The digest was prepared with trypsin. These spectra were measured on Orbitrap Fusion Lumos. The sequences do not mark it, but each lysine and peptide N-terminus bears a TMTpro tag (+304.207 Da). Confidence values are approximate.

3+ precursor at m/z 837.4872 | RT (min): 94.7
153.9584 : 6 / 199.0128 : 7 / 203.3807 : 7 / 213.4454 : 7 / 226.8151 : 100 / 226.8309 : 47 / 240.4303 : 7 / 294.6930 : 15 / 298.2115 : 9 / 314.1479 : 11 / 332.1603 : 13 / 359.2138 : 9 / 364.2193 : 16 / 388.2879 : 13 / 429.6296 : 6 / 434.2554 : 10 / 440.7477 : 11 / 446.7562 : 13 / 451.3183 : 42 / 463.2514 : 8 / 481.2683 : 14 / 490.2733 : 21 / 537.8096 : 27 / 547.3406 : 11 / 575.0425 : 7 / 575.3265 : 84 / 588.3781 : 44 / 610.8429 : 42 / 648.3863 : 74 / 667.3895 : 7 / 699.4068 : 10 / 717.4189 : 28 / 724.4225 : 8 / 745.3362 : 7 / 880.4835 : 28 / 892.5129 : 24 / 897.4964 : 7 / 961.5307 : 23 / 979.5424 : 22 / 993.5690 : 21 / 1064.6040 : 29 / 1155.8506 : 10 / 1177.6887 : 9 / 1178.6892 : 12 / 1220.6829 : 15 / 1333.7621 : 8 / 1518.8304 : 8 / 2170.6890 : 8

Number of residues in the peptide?
17 residues long.

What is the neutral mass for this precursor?
Subtract 1.00728 from the m/z and multiply the result by 3: 2509.440 Da.

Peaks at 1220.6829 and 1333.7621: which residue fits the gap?
Observed difference: 113.0792. Matching residue: leucine or isoleucine (L/I). Residue mass: 113.0841.

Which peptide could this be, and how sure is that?
EITPFSLGALIALYEHK, probability 99%

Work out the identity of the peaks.
294.6930 [y2 2+] | 298.2115 [int. ALI] | 314.1479 [int. PFS-H2O] | 332.1603 [int. PFS] | 359.2138 [y3 2+] | 434.2554 [b1] | 440.7477 [y4 2+] | 451.3183 [y1] | 547.3406 [b2] | 588.3781 [y2] | 648.3863 [b3] | 699.4068 [y3-H2O] | 717.4189 [y3] | 880.4835 [y4] | 892.5129 [b5] | 961.5307 [b6-H2O] | 979.5424 [b6] | 993.5690 [y5] | 1064.6040 [y6] | 1177.6887 [y7] | 1178.6892 [y7 iso1] | 1220.6829 [b9] | 1333.7621 [b10]

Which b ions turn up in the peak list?
b1, b2, b3, b5, b6, b9 and b10.